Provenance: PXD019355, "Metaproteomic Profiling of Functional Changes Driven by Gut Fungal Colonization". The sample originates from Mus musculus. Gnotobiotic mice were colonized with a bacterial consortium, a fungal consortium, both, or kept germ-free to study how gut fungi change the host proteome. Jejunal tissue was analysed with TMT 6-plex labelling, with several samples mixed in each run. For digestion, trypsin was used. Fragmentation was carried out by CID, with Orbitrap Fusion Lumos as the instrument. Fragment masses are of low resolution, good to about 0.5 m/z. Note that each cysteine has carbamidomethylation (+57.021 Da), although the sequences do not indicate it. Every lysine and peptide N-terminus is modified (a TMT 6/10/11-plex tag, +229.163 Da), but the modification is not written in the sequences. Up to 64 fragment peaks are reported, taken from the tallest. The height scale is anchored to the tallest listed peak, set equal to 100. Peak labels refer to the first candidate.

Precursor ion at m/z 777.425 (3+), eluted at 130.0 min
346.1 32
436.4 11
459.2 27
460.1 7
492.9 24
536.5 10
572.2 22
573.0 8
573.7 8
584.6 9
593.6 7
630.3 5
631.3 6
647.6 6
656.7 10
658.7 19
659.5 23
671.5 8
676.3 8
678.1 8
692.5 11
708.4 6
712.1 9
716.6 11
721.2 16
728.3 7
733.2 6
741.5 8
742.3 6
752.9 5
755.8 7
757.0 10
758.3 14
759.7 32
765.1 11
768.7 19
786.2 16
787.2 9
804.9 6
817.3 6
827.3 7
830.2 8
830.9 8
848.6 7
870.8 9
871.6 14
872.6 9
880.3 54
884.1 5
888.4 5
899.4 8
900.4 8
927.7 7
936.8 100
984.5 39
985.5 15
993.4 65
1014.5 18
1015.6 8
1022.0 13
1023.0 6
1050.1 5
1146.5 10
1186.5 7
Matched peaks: y4 (346.1), y5 (459.2), y6 (572.2), y7 (671.5), y8 (786.2), y9 (899.4), y10 (1014.5), b5 (758.3), b7 (984.5), b10(2+) (658.7), b11(2+) (716.6), b14(2+) (880.3), b17(2+) (1022.0), b18(2+) (1050.1), b14-H2O(2+) (870.8), y18(2+) or b15(2+) (936.8), y19(2+) or b16(2+) (993.4), y5 isotope (460.1), y8 isotope (787.2), b7 isotope (985.5), y10 isotope (1015.6)
Matches:
- DIATQLISNMDIDVILGGGR, very strong
PTMs: only the fixed ones
Chemical formula: C97[13C]4H173N26[15N]O33S
Theoretical neutral mass: 2329.2514 Da
Share of listed intensity explained: 55%
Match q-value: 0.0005
Protein: Alkaline phosphatase (Alpi, F8VPQ6)
Location: 205-224
Taxon: Mus musculus